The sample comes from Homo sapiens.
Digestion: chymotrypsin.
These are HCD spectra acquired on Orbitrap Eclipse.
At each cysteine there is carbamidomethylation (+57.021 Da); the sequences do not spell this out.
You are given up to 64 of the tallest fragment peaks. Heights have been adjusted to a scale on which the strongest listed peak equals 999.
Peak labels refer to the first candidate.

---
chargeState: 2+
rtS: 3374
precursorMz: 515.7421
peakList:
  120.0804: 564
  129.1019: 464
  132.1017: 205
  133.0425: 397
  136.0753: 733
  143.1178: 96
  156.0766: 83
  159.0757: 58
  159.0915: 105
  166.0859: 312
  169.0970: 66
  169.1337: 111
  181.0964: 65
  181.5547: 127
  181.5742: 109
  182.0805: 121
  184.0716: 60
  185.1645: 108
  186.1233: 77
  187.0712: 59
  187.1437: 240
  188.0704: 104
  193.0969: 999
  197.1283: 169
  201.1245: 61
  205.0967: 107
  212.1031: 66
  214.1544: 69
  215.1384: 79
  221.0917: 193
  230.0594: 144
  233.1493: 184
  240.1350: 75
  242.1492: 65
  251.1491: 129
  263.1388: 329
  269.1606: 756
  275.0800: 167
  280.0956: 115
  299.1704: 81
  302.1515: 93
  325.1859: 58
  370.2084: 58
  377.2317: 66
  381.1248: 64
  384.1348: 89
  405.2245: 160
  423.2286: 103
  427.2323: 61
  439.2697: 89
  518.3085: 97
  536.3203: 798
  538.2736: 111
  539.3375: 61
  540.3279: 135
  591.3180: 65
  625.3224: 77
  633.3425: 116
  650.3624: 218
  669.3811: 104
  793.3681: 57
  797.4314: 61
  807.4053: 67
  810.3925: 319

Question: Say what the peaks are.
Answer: y1 +L (132.1017), y2 +H (269.1606), y4 +GI (439.2697), y5 +P (536.3203), y6 +N (650.3624), y7 +C (810.3925), b2 +GY (221.0917), b3 +C (381.1248), y2-H2O (251.1491), y6-NH3 (633.3425), y7-NH3 (793.3681), a2 (193.0969), int NP (212.1031), int CN (275.0800), int PGIH (405.2245), imm. C(cam) (133.0425), imm. Y (136.0753)

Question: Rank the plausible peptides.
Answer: GYCNPGIHL [near certain]

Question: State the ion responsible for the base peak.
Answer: The ion a2 gives the peak at m/z 193.0969; it corresponds to the first 2 residues (GY), charge 1+, minus CO.

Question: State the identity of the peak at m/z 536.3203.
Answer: The m/z 536.3203 peak is y5, meaning the last 5 residues (PGIHL), charge 1+.

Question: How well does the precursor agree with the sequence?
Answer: m/z calculated: 515.7424. Resulting error: -0.5 ppm.

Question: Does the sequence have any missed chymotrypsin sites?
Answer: Uncut after Y2; total 1.